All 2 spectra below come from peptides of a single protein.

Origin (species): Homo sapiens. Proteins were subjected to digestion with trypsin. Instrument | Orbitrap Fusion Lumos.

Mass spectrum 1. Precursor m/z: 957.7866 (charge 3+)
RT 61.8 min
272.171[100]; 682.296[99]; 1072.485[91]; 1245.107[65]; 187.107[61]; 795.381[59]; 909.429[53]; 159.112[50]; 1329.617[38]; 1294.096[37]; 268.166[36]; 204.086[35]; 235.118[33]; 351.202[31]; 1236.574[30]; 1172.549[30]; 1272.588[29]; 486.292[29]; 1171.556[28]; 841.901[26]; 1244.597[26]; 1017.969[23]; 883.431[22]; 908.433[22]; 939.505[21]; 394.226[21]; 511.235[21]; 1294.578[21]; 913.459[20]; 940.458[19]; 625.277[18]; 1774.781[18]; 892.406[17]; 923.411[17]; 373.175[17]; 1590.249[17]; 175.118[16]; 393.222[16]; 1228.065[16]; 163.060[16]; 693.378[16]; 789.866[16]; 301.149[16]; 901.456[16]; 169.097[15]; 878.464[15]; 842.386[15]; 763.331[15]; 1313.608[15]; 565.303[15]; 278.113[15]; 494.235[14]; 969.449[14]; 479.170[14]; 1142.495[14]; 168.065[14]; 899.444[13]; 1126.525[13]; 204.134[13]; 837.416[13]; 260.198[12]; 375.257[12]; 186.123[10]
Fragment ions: 204.13 y2; 351.20 y3; 511.24 y4; 625.28 y5; 682.30 y6; 795.38 y7; 909.43 y8; 1072.49 y9; 1171.56 y10; 1272.59 y11; 1329.62 y12; 969.45 y17²⁺; 1017.97 y18²⁺; 1172.55 y21²⁺; 1236.57 y23²⁺; 187.11 b2; 837.42 b9; 186.12 y2-H2O; 892.41 y8-NH3; 1228.07 y23-NH3²⁺; 169.10 b2-H2O; 268.17 b3-H2O; 841.90 b17-H2O²⁺; 842.39 b17-NH3²⁺; 159.11 a2; 235.12 internal HP; 278.11 internal YN; 301.15 internal SVN; 479.17 internal GNC(cam)F; 494.24 internal HIEN
Proposed peptides:
1. VSVNGATAHPHIENDGTVYNIGNC(cam)FGK (prob. 0.99)

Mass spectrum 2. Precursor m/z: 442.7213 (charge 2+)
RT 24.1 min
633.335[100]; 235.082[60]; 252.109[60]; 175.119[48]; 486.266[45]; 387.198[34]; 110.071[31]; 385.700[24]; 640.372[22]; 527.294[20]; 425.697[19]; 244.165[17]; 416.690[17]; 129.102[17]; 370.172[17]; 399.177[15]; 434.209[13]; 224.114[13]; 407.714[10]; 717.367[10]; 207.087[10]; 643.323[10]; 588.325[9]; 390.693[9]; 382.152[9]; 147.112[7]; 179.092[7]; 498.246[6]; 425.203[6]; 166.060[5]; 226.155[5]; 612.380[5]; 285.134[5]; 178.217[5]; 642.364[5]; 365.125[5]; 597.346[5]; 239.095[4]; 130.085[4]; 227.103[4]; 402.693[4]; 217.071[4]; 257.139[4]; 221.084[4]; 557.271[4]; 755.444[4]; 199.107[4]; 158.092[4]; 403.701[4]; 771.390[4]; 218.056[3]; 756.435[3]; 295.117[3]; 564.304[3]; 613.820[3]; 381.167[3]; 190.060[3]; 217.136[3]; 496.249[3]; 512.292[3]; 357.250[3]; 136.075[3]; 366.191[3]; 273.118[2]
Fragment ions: 175.12 y1; 387.20 y3; 486.27 y4; 633.34 y5; 385.70 y6²⁺; 252.11 b2; 399.18 b3; 498.25 b4; 158.09 y1-NH3; 273.12 y2-NH3; 370.17 y3-NH3; 235.08 b2-NH3; 381.17 b3-H2O; 382.15 b3-NH3; 224.11 a2; 434.21 precursor-NH3²⁺; 257.14 internal HF-CO; 285.13 internal HF; 110.07 Imm-H
Proposed peptides:
1. NHFVPDR (prob. 0.99)

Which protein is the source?
Retinoid isomerohydrolase (RPE65, Q16518).

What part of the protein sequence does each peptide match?
VSVNGATAHPHIENDGTVYNIGNCFGK (172-198), NHFVPDR (440-446).

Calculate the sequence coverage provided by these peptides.
34 of its 533 residues (6%).